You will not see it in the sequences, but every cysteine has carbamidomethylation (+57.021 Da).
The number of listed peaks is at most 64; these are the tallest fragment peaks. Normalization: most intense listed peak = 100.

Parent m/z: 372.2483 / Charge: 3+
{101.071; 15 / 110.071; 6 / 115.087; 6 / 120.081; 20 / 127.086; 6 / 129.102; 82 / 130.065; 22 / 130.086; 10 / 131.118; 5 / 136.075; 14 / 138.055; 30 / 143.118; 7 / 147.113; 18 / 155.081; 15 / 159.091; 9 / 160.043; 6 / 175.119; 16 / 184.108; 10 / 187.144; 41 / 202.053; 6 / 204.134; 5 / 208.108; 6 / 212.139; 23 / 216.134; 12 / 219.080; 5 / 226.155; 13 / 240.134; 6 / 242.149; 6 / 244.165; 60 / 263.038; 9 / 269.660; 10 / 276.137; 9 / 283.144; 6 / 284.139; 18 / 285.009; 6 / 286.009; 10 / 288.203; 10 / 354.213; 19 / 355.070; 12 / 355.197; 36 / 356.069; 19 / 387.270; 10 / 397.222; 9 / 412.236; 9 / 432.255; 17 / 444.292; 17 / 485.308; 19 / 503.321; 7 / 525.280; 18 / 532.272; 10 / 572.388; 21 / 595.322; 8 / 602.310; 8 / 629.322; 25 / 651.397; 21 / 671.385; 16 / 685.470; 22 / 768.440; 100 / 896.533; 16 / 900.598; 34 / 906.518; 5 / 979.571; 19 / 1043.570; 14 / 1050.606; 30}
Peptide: TISKIKGLVR
Posterior probability: 0.90
Calculated mass: 1113.7234 Da
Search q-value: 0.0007
Observed mass: 1113.723 Da
Fragment matches: y1 = 175.119, a2 = 187.144, y3 = 387.270, y4 = 444.292, y5 = 572.388, y6 = 685.470, y8 = 900.598

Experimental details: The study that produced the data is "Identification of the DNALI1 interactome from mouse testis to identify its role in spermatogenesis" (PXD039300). Species: Mus musculus. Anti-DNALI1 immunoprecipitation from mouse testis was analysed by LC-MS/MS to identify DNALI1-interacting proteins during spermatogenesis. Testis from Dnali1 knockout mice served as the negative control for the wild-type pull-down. Experimental condition: material: testis; genotype: wild type; treatment: anti-DNALI1 immunoprecipitation; extract: anti-DNALI1 immunoprecipitate; method: Orbitrap Fusion HCD DDA. enzyme=trypsin. Processing: isotope clusters collapsed and converted to charge 1; other peaks left as measured.